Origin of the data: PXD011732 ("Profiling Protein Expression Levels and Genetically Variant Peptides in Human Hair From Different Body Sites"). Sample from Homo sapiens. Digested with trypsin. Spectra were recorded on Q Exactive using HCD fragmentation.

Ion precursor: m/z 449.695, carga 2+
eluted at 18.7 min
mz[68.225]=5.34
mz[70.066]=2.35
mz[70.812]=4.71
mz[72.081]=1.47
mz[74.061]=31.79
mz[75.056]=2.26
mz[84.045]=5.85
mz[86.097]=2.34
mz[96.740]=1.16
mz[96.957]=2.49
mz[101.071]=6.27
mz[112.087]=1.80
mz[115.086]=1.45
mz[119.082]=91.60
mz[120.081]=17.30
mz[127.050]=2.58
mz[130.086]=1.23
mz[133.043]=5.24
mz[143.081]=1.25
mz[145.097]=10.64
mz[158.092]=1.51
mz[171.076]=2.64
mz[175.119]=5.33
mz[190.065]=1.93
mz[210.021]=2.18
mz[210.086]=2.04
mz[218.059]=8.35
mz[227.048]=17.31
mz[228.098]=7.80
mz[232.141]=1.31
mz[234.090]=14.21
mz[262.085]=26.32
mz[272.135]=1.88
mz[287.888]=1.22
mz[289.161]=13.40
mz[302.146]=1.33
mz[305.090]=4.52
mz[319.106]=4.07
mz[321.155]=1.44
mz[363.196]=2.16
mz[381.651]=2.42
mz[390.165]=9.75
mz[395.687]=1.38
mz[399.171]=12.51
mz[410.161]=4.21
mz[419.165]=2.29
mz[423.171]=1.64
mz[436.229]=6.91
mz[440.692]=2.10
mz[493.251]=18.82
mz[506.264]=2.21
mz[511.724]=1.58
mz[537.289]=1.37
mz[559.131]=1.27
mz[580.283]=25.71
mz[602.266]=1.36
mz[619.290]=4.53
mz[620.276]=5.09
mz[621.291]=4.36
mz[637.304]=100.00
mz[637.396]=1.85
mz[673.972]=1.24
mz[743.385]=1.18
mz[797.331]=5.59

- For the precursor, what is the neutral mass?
  897.375 Da, from (m/z − 1.00728) × 2.

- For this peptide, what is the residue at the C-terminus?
  Arginine, R.

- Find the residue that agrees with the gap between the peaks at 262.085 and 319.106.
  They sit 57.021 apart, and that matches glycine (G) (residue mass 57.021).

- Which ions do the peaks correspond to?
  a1 at 74.061 | Imm-R-NH3 at 112.087 | Imm-F at 120.081 | Imm-C(cam) at 133.043 | y1-NH3 at 158.092 | y1 at 175.119 | internal C[+57.0215]G-CO at 190.065 | internal C[+57.0215]G at 218.059 | y2 at 232.141 | a2 at 234.090 | b2 at 262.085 | y3-NH3 at 272.135 | y3 at 289.161 | internal C[+57.0215]GS at 305.090 | b3 at 319.106 | y8-H2O++ at 390.165 | y8++ at 399.171 | y4 at 436.229 | prec-H2O++ at 440.692 | y5 at 493.251 | y6 at 580.283 | y7-H2O at 619.290 | y7-NH3 at 620.276 | y7 at 637.304 | y8 at 797.331

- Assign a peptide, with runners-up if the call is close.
  TC[+57.0215]GSGFGGR, firm, 99%